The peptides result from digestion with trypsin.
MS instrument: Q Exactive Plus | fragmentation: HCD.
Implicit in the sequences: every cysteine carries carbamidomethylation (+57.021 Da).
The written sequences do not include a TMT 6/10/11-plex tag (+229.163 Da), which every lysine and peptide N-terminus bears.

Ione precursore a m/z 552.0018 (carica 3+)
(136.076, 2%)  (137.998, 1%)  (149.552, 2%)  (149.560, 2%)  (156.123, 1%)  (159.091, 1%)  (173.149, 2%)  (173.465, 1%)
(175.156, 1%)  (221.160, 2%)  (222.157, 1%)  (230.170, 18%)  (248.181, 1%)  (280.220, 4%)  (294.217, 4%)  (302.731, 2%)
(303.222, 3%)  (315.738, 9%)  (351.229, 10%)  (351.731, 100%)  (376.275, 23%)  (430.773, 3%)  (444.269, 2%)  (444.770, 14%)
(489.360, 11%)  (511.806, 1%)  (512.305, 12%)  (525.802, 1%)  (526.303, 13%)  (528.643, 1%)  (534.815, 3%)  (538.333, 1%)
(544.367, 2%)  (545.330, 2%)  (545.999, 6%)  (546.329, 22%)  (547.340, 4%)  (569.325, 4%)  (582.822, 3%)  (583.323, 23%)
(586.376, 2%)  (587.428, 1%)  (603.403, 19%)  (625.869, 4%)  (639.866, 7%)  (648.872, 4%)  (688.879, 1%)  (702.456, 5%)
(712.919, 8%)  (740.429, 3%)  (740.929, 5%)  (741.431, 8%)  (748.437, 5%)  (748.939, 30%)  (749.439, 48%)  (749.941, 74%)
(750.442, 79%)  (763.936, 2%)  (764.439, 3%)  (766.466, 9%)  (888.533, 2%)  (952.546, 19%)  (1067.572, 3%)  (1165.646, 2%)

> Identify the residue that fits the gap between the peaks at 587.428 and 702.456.
The separation is 115.028, consistent with aspartate (D) at residue mass 115.027.

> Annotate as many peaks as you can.
376.275 (y1), 489.360 (y2), 603.403 (y3), 766.466 (y4), 952.546 (y5), 1067.572 (y6), 587.428 (b1), 294.217 (b1(2+)), 702.456 (b2), 351.731 (b2(2+)), 888.533 (b3), 444.770 (b3(2+)), 526.303 (b4(2+)), 1165.646 (b5), 583.323 (b5(2+)), 639.866 (b6(2+)), 586.376 (y3-17), 749.439 (y4-17), 545.999 (parent-18(3+)), 546.329 (parent-17(3+)), 136.076 (imm(Y)), 159.091 (imm(W)), 230.170 (tag ion)

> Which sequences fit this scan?
KDWYNIK
Certainty: high, 99%

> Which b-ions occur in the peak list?
b1, b2, b3, b4, b5 and b6.

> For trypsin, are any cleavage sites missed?
No cut occurred after K1, so the count is 1.